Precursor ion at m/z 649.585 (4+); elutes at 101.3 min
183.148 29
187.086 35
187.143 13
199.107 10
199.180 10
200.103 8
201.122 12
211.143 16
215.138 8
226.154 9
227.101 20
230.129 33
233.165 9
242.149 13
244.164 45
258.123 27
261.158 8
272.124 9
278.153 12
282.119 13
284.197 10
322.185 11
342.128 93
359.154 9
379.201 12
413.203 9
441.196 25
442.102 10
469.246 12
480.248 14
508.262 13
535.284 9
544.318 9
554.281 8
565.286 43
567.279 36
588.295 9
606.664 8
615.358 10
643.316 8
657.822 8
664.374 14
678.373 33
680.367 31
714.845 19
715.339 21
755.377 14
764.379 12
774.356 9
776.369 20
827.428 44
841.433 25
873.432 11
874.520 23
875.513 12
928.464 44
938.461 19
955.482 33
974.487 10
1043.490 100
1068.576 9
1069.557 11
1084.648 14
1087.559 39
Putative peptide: KKSEDEGVTLPEDVIQFLSTTMK
ID confidence: high, 99%
Modifications: none
Elemental formula: C113H187N27O40S
Theoretical neutral mass: 2594.3149 Da
Explained intensity: 39%
Bonds covered: 14 of 22
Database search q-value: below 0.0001
Protein match: Chromosomal replication initiator protein DnaA (dnaA, A0A0K2G696)
Organism: Nitrospira moscoviensis
Precursor neutral mass: 2594.311 Da
Residues whose order the peaks leave open: K1-D5, E6-G7, P11-D13, M22-K23
Peak annotations:
342.128  int(PED)
827.428  y(7)
1087.559  b(10)
567.279  y(5)
955.482  y(8)
680.367  y(6)
441.196  int(PEDV)
714.845  b(13)(2+)
938.461  y(8)-NH3
480.248  y(4)
755.377  b(14)-H2O(2+)
278.153  y(2)
379.201  y(3)
469.246  y(8)-H2O(2+)
764.379  b(14)(2+)
873.432  b(8)
1069.557  b(10)-H2O
974.487  b(9)
774.356  b(7)
1068.576  y(9)
588.295  b(5)
535.284  b(10)-H2O(2+)
554.281  int(PEDVI)

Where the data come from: Derived from Nitrospira moscoviensis. Recorded for this sample: run type: fraction series; strain: M-1; genome: NZ_CP011801.1; material: cells; medium: NOB mineral salts medium with nitrite; setting: membrane bioreactor, steady state; extract: soluble protein fraction, high pH reversed-phase fractionated; fraction: high pH fraction 8. The sample was digested using trypsin. Source instrument: Q Exactive.